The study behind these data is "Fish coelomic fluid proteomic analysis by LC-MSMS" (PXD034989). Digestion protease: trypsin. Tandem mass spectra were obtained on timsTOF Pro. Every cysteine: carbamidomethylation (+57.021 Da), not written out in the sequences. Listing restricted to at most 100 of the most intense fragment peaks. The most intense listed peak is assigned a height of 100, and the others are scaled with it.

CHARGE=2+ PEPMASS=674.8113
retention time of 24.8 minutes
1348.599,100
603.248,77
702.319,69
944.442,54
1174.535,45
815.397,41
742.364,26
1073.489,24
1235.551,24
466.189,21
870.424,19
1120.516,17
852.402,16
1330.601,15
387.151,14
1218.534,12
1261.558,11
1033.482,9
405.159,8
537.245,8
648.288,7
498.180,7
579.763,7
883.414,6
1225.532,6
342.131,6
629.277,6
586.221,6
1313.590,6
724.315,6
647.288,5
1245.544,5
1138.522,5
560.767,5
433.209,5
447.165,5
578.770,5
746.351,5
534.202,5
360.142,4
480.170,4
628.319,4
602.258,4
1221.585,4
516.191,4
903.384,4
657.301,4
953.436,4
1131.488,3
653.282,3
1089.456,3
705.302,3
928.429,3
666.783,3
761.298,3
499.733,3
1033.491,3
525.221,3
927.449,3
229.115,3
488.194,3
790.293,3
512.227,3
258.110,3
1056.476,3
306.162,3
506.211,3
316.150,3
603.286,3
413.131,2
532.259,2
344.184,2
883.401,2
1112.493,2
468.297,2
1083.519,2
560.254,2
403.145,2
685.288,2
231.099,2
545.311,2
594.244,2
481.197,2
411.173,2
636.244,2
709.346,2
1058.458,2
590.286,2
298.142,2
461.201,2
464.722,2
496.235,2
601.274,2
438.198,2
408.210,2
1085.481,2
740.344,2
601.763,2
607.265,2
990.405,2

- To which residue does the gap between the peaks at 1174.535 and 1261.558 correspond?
  It works out to 87.023, which fits serine (S) (residue mass 87.032).

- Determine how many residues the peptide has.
  Peptide length = 11 residues.

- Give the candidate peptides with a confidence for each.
  SSTEELVHCMR
Conf.: 90%

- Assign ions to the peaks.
  306.162  y2
466.189  y3
603.248  y4
702.319  y5
815.397  y6
408.210  y6(2+)
944.442  y7
1073.489  y8
537.245  y8(2+)
1174.535  y9
1261.558  y10
405.159  b4
534.202  b5
647.288  b6
746.351  b7
883.414  b8
586.221  y4-17
685.288  y5-17
1056.476  y8-17
578.770  y9-18(2+)
258.110  b3-18
387.151  b4-18
516.191  b5-18
629.277  b6-18
433.209  b8-18(2+)
506.211  a5
1348.599  parent
231.099  int(TE)
342.131  int(TEE-18)
360.142  int(TEE)

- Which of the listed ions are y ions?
  y2, y3, y4, y5, y6, y7, y8, y9 and y10.